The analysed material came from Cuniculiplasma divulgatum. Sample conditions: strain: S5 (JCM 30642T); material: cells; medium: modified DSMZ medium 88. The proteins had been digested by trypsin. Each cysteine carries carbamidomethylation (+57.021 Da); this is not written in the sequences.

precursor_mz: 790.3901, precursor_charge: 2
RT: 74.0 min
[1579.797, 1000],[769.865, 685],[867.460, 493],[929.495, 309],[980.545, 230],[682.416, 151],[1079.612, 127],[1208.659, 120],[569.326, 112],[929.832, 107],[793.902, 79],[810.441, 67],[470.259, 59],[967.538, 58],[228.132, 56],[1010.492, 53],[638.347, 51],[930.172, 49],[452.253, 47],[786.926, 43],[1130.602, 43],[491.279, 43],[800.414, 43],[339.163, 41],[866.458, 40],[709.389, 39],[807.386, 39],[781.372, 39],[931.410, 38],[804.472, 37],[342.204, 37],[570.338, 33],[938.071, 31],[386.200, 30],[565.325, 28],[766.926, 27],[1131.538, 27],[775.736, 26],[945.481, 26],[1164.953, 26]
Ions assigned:
- y6, 804.472
- y7 +Y, 967.538
- y8 +Y, 1130.602
- precursor, 1579.797
Sequences that fit:
1. GTGSFYYLQQFLR (prob. 90%)
Bonds covered: 3 of 12; Taxon: Cuniculiplasma divulgatum; Neutral mass: 1578.766 Da; Residues whose order the peaks leave open: G1-F5, L8-R13